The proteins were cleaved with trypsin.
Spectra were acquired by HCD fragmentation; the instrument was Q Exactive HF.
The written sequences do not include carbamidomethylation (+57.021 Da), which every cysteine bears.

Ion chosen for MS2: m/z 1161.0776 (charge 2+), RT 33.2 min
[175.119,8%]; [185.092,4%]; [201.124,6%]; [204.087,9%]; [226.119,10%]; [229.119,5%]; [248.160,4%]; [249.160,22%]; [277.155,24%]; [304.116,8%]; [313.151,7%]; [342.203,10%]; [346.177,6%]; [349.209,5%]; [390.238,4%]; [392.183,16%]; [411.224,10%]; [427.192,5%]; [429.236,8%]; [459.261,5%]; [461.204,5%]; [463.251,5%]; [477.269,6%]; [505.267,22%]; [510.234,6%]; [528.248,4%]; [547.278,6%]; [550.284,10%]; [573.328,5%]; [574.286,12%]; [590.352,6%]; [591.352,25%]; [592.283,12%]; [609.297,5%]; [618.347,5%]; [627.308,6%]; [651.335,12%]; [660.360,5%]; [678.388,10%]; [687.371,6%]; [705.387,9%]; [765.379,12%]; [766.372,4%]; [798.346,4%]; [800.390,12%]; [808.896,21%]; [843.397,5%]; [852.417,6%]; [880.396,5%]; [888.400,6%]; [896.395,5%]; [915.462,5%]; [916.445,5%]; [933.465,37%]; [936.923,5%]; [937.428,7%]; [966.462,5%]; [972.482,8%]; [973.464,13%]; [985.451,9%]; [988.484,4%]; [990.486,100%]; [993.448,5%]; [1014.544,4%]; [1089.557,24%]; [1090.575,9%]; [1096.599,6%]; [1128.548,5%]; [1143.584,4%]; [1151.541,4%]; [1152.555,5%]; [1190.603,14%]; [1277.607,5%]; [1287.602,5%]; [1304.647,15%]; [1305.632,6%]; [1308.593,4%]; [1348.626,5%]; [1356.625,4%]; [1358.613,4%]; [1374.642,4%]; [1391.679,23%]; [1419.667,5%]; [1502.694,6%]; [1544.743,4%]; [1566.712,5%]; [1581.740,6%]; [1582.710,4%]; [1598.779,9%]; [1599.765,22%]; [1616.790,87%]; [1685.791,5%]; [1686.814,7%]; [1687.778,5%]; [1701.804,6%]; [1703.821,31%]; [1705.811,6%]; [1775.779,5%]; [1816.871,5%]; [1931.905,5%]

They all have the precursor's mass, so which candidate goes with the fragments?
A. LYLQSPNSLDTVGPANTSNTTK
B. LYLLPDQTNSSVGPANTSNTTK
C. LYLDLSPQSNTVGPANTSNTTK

C, sequence LYLDLSPQSNTVGPANTSNTTK. The matched b and y ions number 15 for A, 13 for B and 22 for C.

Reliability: highly likely, 90%
Peak labels:
185.092 → int(SP)
201.124 → int(LS)
226.119 → int(PQ)
229.119 → int(LD)
248.160 → y2
249.160 → a2
277.155 → b2
313.151 → int(SPQ)
342.203 → int(LDL)
349.209 → y3
390.238 → b3
392.183 → int(YLD)
427.192 → int(PQSN)
429.236 → int(LDLS)
463.251 → y4
477.269 → a4
505.267 → b4
550.284 → y5
590.352 → a5
618.347 → b5
627.308 → int(PQSNTV)
651.335 → y6
687.371 → b6-H2O
705.387 → b6
765.379 → y7
800.390 → y16-NH3++
808.896 → y16++
852.417 → y17++
915.462 → y9-H2O
916.445 → y9-NH3
933.465 → y9
966.462 → y19++
972.482 → y10-H2O
973.464 → y10-NH3
990.486 → y10
1089.557 → y11
1190.603 → y12
1304.647 → y13
1374.642 → y14-NH3
1391.679 → y14
1502.694 → y15-NH3
1598.779 → y16-H2O
1599.765 → y16-NH3
1616.790 → y16
1686.814 → y17-NH3
1703.821 → y17